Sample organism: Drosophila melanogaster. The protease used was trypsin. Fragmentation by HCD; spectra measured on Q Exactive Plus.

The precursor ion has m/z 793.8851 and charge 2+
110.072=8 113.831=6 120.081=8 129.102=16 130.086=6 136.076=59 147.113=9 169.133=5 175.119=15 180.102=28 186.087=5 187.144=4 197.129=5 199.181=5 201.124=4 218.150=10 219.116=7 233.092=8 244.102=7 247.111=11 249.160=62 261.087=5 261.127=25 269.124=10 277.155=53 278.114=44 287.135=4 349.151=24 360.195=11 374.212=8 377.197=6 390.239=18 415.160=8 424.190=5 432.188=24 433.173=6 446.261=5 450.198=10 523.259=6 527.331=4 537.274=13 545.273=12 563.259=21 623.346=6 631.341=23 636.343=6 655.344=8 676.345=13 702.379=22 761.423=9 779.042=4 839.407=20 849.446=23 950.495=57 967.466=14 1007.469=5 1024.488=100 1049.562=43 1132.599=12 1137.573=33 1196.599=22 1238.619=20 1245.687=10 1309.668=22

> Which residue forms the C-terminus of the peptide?
Arginine (R).

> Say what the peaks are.
175.119 = y1, 377.197 = y3, 563.259 = y5, 676.345 = y6, 839.407 = y7, 967.466 = y8, 1024.488 = y9, 1137.573 = y10, 1238.619 = y11, 1309.668 = y12, 278.114 = b2, 349.151 = b3, 450.198 = b4, 261.087 = b2-NH3, 432.188 = b4-H2O, 433.173 = b4-NH3, 545.273 = b5-H2O, 186.087 = int. NA, 249.160 = int. YI-CO, 269.124 = int. NAT-H2O, 277.155 = int. YI, 287.135 = int. NAT, 136.076 = imm(Y)

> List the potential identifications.
- YNATIGQYIGEMAR	99%

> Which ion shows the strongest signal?
Peak at m/z 1024.488, assigned y9: the last 9 residues (GQYIGEMAR), charge 1+.